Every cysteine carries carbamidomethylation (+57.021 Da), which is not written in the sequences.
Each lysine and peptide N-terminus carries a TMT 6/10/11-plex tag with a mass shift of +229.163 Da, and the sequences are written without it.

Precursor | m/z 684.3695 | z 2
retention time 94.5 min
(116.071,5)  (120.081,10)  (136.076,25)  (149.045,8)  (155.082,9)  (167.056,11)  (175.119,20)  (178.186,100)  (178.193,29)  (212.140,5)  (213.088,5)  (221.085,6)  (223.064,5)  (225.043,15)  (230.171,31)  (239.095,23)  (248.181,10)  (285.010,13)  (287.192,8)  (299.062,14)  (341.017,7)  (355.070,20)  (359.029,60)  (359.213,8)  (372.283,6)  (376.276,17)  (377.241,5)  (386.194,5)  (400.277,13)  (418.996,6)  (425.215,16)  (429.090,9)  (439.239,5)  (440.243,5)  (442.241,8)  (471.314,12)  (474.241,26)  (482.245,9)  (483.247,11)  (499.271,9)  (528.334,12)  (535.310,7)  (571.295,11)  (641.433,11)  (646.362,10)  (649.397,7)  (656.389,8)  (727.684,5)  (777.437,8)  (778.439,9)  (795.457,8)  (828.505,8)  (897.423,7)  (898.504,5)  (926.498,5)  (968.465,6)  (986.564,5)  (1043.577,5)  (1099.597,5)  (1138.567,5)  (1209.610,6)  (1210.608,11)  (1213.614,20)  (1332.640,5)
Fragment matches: 175.12 (y1) | 230.17 (tag ion) | 287.19 (b1) | 372.28 (a2) | 400.28 (b2) | 425.22 (y4-NH3) | 442.24 (y4) | 471.31 (b3) | 528.33 (b4) | 795.46 (b7) | 897.42 (y9) | 898.50 (a8) | 926.50 (b8) | 968.47 (y10)
Peptide call: GLAGPP(+15.99)GMP(+15.99)GPR
Assignment confidence: 0.65
Measured neutral mass: 1366.724 Da

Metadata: The sample was taken from Homo sapiens. The proteins had been digested by trypsin. Fragmentation by HCD; spectra measured on Q Exactive.